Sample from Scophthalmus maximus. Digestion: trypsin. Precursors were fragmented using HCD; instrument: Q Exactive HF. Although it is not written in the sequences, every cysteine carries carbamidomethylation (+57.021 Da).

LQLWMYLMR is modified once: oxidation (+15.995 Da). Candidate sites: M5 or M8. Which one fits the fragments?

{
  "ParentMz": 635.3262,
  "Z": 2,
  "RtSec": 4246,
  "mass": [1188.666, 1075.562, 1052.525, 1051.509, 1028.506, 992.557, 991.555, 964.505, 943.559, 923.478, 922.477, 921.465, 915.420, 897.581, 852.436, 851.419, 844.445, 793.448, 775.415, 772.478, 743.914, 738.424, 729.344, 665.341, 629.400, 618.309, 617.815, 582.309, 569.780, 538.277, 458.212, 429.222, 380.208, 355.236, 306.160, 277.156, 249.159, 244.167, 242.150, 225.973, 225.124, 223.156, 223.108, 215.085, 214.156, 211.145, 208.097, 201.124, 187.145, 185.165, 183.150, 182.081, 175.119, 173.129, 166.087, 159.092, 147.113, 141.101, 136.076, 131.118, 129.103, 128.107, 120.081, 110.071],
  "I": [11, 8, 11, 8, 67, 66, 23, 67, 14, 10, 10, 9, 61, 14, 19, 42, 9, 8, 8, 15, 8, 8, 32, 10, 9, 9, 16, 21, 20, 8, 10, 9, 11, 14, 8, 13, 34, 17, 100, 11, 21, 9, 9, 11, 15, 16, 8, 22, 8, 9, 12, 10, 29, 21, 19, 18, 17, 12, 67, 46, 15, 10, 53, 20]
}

The modification must be on M5, not on M8, to fit y4 at 582.309, b6 at 851.419 and b7 at 964.505. M5 carries the modification: LQLWM[Oxidation]YLMR.

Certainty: very high, 99%
Fragment annotation: [(136.076, "immonium Y"), (159.092, "immonium W"), (175.119, "y1"), (214.156, "a2"), (225.124, "b2-NH3"), (242.150, "b2"), (249.159, "internal-YL-CO"), (277.156, "internal-YL"), (306.160, "y2"), (355.236, "b3"), (458.212, "y6++"), (582.309, "y4"), (665.341, "y5-CH4SO"), (729.344, "y5"), (851.419, "b6"), (915.420, "y6"), (964.505, "b7"), (1028.506, "y7")]